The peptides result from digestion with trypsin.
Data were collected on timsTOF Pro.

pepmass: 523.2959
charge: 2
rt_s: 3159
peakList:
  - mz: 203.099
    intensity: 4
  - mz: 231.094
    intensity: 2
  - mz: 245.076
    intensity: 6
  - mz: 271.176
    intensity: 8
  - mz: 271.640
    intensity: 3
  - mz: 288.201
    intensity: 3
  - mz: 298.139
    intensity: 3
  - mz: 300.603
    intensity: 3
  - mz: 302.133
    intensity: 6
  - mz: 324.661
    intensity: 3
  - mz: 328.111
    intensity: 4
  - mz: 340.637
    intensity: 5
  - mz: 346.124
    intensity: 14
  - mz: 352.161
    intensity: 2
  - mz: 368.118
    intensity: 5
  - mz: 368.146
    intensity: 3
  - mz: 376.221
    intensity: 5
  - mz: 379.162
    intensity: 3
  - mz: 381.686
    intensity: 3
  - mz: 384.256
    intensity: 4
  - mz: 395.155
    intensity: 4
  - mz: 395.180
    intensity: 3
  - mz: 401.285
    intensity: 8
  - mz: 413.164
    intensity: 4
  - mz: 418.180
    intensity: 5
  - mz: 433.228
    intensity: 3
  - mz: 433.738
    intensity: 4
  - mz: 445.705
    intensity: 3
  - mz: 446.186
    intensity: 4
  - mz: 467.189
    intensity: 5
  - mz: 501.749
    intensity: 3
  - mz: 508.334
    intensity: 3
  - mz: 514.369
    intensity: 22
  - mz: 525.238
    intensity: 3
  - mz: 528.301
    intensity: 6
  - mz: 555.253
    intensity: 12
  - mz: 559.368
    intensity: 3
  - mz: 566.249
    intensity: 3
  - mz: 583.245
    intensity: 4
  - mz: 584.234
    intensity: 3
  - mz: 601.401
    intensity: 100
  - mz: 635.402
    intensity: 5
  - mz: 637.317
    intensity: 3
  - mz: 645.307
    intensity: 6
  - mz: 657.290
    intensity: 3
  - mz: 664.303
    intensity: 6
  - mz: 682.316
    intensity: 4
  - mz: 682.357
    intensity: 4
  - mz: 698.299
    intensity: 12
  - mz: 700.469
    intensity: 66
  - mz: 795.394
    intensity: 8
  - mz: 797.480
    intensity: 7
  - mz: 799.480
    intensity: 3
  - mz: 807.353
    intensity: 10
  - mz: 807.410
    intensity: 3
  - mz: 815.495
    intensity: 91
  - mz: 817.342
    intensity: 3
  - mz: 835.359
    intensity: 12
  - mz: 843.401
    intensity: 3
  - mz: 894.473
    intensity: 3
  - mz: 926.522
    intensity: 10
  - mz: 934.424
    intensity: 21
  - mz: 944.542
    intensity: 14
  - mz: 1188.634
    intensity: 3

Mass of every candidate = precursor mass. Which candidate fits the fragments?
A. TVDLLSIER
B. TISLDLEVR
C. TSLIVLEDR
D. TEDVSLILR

D, which is TEDVSLILR. Ion matches (b and y): 1 for A, 1 for B, 1 for C and 10 for D.

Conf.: secure, 99%
What each peak is: b2 (231.09) | int ED (245.08) | y2-NH3 (271.18) | y2 (288.20) | int DVS (302.13) | b3-H2O (328.11) | b3 (346.12) | y3-NH3 (384.26) | y3 (401.29) | y4 (514.37) | y5 (601.40) | b6 (645.31) | y6 (700.47) | y7-H2O (797.48) | y7 (815.50) | y8-H2O (926.52) | y8 (944.54)